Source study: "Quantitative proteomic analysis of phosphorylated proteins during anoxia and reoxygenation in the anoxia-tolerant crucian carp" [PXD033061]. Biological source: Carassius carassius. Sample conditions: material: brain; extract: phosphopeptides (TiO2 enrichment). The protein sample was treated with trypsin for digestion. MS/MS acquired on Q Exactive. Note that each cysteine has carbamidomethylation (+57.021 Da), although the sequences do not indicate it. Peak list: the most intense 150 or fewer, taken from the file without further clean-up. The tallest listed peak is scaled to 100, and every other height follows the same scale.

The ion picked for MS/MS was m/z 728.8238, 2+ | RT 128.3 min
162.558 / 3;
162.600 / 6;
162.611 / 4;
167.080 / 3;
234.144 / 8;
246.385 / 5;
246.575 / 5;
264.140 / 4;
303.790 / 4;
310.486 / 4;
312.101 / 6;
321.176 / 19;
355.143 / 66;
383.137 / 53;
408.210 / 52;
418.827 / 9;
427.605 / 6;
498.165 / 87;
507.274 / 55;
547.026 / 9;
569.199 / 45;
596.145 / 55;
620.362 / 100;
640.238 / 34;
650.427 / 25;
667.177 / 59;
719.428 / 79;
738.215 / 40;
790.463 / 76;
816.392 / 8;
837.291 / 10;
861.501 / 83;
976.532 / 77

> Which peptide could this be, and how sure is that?
* (pyro)-QMS(ph)ADAAVIVSSSK [0.99]

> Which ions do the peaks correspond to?
y2	234.144
b3-98	312.101
y3	321.176
b4-98	383.137
y4	408.210
b5-98	498.165
y5	507.274
b6-98	569.199
b5	596.145
y6	620.362
b7-98	640.238
b6	667.177
y7	719.428
b7	738.215
y8	790.463
b8	837.291
y9	861.501
y10	976.532

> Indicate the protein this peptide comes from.
Protein phosphatase 1 regulatory subunit 29-like (LOC113045261, A0A6P6JN92, Carassius auratus), residues 689 to 702.

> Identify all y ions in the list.
y2, y3, y4, y5, y6, y7, y8, y9 and y10.

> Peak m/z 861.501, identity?
The signal at m/z 861.501 is annotated y9: the last 9 residues (AAVIVSSSK), charge 1+.

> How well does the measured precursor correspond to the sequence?
Against the calculated m/z of 728.8231, the error is +1.0 ppm.